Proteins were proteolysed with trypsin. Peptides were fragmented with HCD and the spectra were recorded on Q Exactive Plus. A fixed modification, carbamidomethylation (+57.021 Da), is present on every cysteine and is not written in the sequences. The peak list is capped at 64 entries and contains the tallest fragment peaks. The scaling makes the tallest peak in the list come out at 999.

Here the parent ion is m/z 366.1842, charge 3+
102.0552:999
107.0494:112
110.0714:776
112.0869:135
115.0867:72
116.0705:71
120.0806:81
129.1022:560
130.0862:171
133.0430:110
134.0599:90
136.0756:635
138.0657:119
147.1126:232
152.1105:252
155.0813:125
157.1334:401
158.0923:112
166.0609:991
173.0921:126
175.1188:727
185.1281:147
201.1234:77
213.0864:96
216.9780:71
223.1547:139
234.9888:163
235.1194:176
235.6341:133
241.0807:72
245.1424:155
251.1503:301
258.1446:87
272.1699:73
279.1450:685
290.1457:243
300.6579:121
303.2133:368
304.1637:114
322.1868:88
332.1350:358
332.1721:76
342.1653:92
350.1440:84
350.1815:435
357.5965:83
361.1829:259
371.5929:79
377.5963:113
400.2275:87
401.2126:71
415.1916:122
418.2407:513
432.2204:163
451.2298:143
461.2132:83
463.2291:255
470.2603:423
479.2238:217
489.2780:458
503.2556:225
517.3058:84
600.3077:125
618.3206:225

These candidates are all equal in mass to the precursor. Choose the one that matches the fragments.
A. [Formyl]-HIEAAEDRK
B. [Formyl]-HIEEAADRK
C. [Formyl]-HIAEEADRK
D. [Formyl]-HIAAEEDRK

C ([Formyl]-HIAEEADRK). Match counts for b and y ions: 8 for A, 8 for B, 11 for C and 7 for D.

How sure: 0.85
What each peak is:
immonium E: 102.0552
immonium H: 110.0714
immonium R-NH3: 112.0869
y1-H2O: 129.1022
y1-NH3: 130.0862
a1: 138.0657
y1: 147.1126
y2++: 152.1105
int IA-CO: 157.1334
b1: 166.0609
int IA: 185.1281
y4++: 245.1424
a2: 251.1503
b2: 279.1450
y5-H2O++: 300.6579
y2: 303.2133
a3: 322.1868
b3-H2O: 332.1721
b3: 350.1815
y3-H2O: 400.2275
y3-NH3: 401.2126
y3: 418.2407
a4: 451.2298
b4-H2O: 461.2132
b4: 479.2238
y4: 489.2780
y5-H2O: 600.3077
y5: 618.3206